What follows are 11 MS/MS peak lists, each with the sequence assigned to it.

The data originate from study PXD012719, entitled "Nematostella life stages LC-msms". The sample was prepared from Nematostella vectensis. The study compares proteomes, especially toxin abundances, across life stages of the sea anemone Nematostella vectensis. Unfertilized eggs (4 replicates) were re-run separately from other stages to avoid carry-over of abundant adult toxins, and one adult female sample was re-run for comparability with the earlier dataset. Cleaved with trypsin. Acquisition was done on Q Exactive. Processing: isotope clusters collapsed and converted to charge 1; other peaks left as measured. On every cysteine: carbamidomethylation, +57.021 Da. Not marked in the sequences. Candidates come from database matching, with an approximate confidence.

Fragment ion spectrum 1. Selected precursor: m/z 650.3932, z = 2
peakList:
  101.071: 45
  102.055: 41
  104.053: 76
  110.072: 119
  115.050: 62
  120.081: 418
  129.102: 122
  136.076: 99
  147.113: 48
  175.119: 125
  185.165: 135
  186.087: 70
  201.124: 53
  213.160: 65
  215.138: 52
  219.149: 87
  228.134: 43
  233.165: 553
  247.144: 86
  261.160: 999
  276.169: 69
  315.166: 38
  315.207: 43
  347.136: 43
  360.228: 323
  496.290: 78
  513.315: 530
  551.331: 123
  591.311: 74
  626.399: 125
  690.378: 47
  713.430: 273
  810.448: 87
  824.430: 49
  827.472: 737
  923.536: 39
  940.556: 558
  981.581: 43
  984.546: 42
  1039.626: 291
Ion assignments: 175.119 y1 +R; 513.315 y4 +PQL; 626.399 y5 +L; 713.430 y6 +S; 827.472 y7 +N; 940.556 y8 +I; 1039.626 y9 +V; 261.160 b2 +LF; 360.228 b3 +V; 496.290 y4-NH3; 810.448 y7-NH3; 923.536 y8-NH3; 233.165 a2; 185.165 internal VI-CO; 201.124 internal SL; 213.160 internal VI; 219.149 internal FV-CO; 228.134 internal IN; 247.144 internal FV; 315.166 internal INS; 101.071 imm. Q; 120.081 imm. F
Best match: LFVINSLPQLR - very strong
PTMs: none | Formula: C61H102N16O15 | Calculated mass: 1298.7711 Da | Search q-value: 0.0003 | Neutral mass: 1298.772 Da

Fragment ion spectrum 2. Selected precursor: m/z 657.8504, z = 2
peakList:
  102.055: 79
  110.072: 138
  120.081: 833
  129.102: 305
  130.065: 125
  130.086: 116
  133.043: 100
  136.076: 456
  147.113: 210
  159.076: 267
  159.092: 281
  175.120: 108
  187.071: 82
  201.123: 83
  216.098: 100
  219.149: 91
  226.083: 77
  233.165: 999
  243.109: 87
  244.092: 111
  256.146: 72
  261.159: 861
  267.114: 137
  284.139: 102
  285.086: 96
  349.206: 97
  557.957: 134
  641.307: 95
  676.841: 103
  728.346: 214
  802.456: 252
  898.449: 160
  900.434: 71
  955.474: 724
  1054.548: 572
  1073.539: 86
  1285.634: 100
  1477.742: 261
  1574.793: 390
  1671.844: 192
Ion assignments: 147.113 y1 +K; 349.206 y3 +TT; 641.307 y5 +YE; 728.346 y6 +S; 898.449 y8 +GL; 955.474 y9 +G; 1054.548 y10 +V; 261.159 b2 +LF; 129.102 y1-H2O; 130.086 y1-NH3; 233.165 a2; 201.123 internal LS; 102.055 imm. E; 120.081 imm. F; 136.076 imm. Y
Best match: LFVGGLSYETTK - very strong
PTMs: none | Formula: C61H95N13O19 | Calculated mass: 1313.6867 Da | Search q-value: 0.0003 | Neutral mass: 1313.686 Da

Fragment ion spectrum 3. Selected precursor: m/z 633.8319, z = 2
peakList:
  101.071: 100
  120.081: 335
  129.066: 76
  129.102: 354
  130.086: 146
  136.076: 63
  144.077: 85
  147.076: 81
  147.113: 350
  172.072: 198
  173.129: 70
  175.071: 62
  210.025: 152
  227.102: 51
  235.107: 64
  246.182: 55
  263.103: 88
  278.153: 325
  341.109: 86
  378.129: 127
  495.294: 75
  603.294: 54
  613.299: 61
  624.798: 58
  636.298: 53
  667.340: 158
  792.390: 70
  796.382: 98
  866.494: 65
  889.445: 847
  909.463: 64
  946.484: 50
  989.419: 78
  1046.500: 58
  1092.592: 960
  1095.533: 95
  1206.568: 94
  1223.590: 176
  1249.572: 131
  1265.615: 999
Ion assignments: 147.113 y1 +K; 246.182 y2 +V; 866.494 y7; 1092.592 y9 +PE; 175.071 b2 +SS; 129.102 y1-H2O; 130.086 y1-NH3; 147.076 a2; 136.076 imm. Y
Best match: SSPEDKYTLVK - strong
PTMs: none | Formula: C56H91N13O20 | Calculated mass: 1265.6503 Da | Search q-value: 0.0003 | Neutral mass: 1265.649 Da

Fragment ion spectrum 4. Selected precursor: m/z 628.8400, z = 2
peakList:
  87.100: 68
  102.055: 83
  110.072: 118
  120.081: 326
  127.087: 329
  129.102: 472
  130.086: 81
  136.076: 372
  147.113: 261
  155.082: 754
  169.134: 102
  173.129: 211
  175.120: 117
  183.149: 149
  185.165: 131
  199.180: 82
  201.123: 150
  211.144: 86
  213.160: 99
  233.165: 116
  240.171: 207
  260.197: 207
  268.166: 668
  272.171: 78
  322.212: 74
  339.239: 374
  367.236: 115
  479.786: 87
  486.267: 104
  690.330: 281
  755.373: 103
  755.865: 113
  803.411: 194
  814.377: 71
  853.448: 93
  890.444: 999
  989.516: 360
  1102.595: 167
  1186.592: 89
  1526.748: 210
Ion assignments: 147.113 y1 +K; 260.197 y2 +L; 690.330 y6; 803.411 y7 +L; 890.444 y8 +S; 989.516 y9 +V; 1102.595 y10 +L; 155.082 b2 +GP; 268.166 b3 +L; 367.236 b4 +V; 129.102 y1-H2O; 130.086 y1-NH3; 127.087 a2; 240.171 a3; 339.239 a4; 173.129 internal SL-CO; 183.149 internal PL-CO; 185.165 internal LV-CO; 201.123 internal SL; 211.144 internal PL; 213.160 internal LV; 102.055 imm. E
Best match: GPLVSLAEDDLK - very strong
PTMs: none | Formula: C55H93N13O20 | Calculated mass: 1255.6660 Da | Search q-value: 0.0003 | Neutral mass: 1255.665 Da

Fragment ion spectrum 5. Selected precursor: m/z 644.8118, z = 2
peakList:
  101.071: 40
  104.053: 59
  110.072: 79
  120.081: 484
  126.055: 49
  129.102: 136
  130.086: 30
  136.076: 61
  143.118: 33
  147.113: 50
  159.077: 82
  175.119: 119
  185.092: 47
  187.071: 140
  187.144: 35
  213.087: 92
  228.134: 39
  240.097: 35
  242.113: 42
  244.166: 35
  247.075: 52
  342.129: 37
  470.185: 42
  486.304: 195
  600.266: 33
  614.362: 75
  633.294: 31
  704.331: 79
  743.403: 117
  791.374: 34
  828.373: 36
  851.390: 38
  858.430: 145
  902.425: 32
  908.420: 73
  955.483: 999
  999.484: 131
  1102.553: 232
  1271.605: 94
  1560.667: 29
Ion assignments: 175.119 y1 +R; 486.304 y4 +PTI; 614.362 y5 +Q; 743.403 y6 +E; 858.430 y7 +D; 955.483 y8 +P; 1102.553 y9 +F; 187.071 b2 +GE; 159.077 a2; 185.092 internal PD-CO; 213.087 internal PD; 342.129 internal PDE; 470.185 internal PDEQ; 101.071 imm. Q; 120.081 imm. F
Best match: GEFPDEQPTIR - very strong
PTMs: none | Formula: C56H85N15O20 | Calculated mass: 1287.6095 Da | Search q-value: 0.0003 | Neutral mass: 1287.609 Da

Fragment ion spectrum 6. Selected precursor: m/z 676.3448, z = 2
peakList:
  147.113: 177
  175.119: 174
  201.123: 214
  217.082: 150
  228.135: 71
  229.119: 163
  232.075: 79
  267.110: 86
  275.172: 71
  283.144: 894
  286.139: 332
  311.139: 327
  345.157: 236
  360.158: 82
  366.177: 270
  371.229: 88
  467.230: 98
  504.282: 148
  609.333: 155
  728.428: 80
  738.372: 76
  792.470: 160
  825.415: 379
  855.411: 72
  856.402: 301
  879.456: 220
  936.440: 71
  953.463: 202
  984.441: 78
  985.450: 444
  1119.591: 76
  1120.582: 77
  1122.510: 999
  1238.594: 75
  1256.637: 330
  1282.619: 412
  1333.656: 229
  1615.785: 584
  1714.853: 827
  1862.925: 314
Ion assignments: 147.113 y1 +K; 504.282 y5; 738.372 y7 +SF; 825.415 y8 +S; 953.463 y9 +Q; 1238.594 y12 +GDL; 286.139 b3 +IGD; 936.440 y9-NH3
Best match: IGDLQSSFGSVNK - strong
PTMs: none | Formula: C58H94N16O21 | Calculated mass: 1350.6779 Da | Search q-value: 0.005 | Neutral mass: 1350.675 Da

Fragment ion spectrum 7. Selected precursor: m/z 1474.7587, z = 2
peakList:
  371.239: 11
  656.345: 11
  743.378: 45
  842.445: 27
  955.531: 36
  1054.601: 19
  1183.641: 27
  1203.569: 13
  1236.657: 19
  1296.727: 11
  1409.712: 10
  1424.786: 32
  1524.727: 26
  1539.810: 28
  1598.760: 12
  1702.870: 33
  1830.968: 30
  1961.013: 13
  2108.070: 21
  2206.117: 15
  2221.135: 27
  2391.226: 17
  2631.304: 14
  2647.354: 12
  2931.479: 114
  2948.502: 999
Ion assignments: 371.239 y3 +PVR; 656.345 y6 +GNN; 743.378 y7 +S; 955.531 y9 +LV; 1054.601 y10 +V; 1183.641 y11 +E; 1296.727 y12 +I; 1424.786 y13 +Q; 1539.810 y14 +D; 1702.870 y15 +Y; 1830.968 y16 +K; 2221.135 y19 +NFE; 2391.226 y21 +GI; 2647.354 y23 +QQ; 842.445 b8; 1409.712 b12; 1524.727 b13 +D; 2206.117 b19; 2948.502 parent
Best match: STIQQGINFEKYDQIEVLVSGNNPVR - very strong
PTMs: none | Formula: C129H206N36O43 | Calculated mass: 2947.5039 Da | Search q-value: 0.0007 | Neutral mass: 2947.503 Da

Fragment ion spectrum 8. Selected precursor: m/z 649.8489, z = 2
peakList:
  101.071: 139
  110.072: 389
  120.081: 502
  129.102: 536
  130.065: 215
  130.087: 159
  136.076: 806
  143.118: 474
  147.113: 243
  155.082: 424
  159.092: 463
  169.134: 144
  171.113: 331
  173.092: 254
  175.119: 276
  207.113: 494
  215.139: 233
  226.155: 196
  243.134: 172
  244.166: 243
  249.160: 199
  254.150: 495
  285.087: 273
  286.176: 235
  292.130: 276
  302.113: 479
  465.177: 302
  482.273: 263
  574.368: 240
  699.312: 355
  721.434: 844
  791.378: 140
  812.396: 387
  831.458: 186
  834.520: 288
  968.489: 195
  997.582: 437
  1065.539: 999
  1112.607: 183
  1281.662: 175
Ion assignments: 175.119 y1 +R; 574.368 y5; 721.434 y6 +F; 834.520 y7 +I; 997.582 y8 +Y; 1112.607 y9 +D; 302.113 b2 +WD; 465.177 b3 +Y; 120.081 imm. F; 136.076 imm. Y; 159.092 imm. W
Best match: WDYIFSAIKR - very strong
PTMs: none | Formula: C63H91N15O15 | Calculated mass: 1297.6819 Da | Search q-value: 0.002 | Neutral mass: 1297.683 Da

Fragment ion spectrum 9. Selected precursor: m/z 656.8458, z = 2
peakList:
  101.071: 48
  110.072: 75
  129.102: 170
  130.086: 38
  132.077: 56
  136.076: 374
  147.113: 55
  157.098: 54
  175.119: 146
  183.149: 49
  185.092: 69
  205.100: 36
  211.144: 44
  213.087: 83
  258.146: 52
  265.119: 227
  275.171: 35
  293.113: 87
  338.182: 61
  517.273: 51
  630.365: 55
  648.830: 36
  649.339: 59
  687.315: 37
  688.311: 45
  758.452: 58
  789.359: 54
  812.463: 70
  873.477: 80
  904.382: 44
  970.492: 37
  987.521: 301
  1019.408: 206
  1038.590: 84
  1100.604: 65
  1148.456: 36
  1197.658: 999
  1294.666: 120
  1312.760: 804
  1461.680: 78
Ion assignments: 175.119 y1 +R; 517.273 y4 +VNE; 758.452 y6 +KL; 873.477 y7 +D; 987.521 y8 +N; 1100.604 y9 +I; 1197.658 y10 +P; 213.087 b2 +DP; 970.492 y8-NH3; 185.092 a2
Best match: DPINDKLVNER - very strong
PTMs: none | Formula: C55H93N17O20 | Calculated mass: 1311.6783 Da | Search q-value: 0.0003 | Neutral mass: 1311.677 Da

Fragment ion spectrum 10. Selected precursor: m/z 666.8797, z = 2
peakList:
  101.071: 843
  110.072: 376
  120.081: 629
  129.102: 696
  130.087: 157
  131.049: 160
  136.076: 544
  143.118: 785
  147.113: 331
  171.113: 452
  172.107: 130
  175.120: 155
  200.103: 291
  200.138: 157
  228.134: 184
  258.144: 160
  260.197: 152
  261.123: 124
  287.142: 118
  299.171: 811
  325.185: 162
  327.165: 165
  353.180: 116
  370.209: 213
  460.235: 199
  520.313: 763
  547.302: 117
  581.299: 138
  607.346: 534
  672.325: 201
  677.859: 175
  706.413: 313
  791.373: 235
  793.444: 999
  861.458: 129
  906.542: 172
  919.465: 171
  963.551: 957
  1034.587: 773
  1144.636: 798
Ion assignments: 147.113 y1 +K; 260.197 y2 +I; 520.313 y4 +PY; 607.346 y5 +S; 706.413 y6 +V; 793.444 y7 +S; 963.551 y9 +GL; 1034.587 y10 +A; 171.113 b2 +AV; 299.171 b3 +Q; 370.209 b4 +A; 129.102 y1-H2O; 130.087 y1-NH3; 1144.636 y11-H2O; 353.180 b4-NH3; 143.118 a2; 172.107 internal QA-CO; 200.103 internal QA; 200.138 internal VQ-CO; 228.134 internal VQ; 258.144 internal GLS; 261.123 internal PY; 101.071 imm. Q; 136.076 imm. Y
Best match: AVQAGLSVSPYIK - very strong
PTMs: none | Formula: C61H101N15O18 | Calculated mass: 1331.7449 Da | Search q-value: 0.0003 | Neutral mass: 1331.745 Da

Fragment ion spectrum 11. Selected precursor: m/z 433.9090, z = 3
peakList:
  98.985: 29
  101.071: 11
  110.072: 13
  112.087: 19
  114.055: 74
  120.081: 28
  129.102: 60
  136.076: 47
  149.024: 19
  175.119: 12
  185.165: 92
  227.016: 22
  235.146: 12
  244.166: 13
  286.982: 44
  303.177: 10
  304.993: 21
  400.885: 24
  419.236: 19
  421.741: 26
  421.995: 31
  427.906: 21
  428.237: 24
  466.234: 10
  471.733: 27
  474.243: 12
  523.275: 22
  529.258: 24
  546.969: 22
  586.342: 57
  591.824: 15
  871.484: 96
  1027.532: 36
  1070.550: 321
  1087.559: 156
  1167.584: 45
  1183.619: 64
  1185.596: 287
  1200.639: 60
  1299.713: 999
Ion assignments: 175.119 y1 +R; 586.342 y5; 871.484 y7 +RE; 1087.559 y9 +TD; 1200.639 y10 +I; 400.885 y10+++; 1183.619 y10-NH3; 591.824 y10-H2O++; 185.165 a2; 427.906 parent-H2O+++; 428.237 parent-NH3+++; 1299.713 parent; 112.087 imm. R-NH3
Best match: VITDRETGRPR - very strong
PTMs: none | Formula: C53H94N20O18 | Calculated mass: 1298.7055 Da | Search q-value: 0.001 | Neutral mass: 1298.705 Da